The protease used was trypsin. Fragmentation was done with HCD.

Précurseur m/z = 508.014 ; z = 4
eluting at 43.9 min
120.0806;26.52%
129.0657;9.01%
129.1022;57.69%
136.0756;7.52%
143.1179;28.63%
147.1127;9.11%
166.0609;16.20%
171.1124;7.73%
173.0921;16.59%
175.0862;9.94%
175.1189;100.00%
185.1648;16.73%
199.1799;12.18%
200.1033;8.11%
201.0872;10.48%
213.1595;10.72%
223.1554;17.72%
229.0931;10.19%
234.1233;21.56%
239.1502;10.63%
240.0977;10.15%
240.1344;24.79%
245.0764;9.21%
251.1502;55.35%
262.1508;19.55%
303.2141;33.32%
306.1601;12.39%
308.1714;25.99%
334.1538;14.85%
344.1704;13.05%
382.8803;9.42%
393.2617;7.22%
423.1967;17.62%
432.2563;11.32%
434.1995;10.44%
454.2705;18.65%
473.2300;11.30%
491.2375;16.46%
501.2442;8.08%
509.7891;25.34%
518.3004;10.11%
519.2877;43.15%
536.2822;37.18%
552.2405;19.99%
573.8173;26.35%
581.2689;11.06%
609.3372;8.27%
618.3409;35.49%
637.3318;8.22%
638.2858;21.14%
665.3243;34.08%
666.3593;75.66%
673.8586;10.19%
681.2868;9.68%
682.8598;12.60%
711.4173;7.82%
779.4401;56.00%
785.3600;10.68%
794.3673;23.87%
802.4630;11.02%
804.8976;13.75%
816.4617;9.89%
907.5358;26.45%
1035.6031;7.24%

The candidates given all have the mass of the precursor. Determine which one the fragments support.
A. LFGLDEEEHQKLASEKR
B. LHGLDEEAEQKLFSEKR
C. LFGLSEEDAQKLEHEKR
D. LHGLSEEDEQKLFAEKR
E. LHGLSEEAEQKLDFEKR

B, that is, LHGLDEEAEQKLFSEKR.

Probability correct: 99%
Peak identities: 120.0806: immonium F, 143.1179: int(GL-CO), 171.1124: int(GL), 173.0921: int(EA-CO), 175.1189: y1, 201.0872: int(EA), 223.1554: a2, 245.0764: int(DE), 251.1502: b2, 303.2141: y2, 308.1714: b3, 423.1967: int(HGLD), 432.2563: y3, 454.2705: y7++, 509.7891: y8-NH3++, 518.3004: y8++, 519.2877: y4, 536.2822: b5, 573.8173: y9-H2O++, 609.3372: y10-H2O++, 618.3409: y10++, 637.3318: a6, 665.3243: b6, 666.3593: y5, 673.8586: y11-H2O++, 682.8598: y11++, 779.4401: y6, 794.3673: b7, 804.8976: y13++, 907.5358: y7, 1035.6031: y8